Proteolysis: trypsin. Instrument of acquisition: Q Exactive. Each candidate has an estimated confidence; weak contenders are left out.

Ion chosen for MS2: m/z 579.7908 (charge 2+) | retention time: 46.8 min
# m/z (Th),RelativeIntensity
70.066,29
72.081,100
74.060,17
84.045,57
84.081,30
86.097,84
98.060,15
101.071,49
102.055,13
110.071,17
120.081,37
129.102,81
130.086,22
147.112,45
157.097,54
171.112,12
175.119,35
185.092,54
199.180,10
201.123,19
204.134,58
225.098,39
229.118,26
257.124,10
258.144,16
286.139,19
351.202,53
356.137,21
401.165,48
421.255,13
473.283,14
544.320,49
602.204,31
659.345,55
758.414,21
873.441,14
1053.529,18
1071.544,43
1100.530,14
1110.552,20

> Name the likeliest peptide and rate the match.
SPESVPVDSNK
P(correct): 90%

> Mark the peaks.
V immonium	72.081
y1-H2O	129.102
E-H2O immonium	84.045
y6	659.345
a2	157.097
b2	185.092
b4	401.165
y1	147.112
y10	1071.544
K-NH3 immonium	84.081
P immonium	70.066
y1-NH3	130.086
y7	758.414
a3	286.139
y10-H2O	1053.529
E immonium	102.055

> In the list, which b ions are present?
b2 and b4.

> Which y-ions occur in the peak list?
y1, y6, y7 and y10.

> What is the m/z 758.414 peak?
m/z 758.414 = y7; the last 7 residues (VPVDSNK), charge 1+.

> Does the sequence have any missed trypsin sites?
None.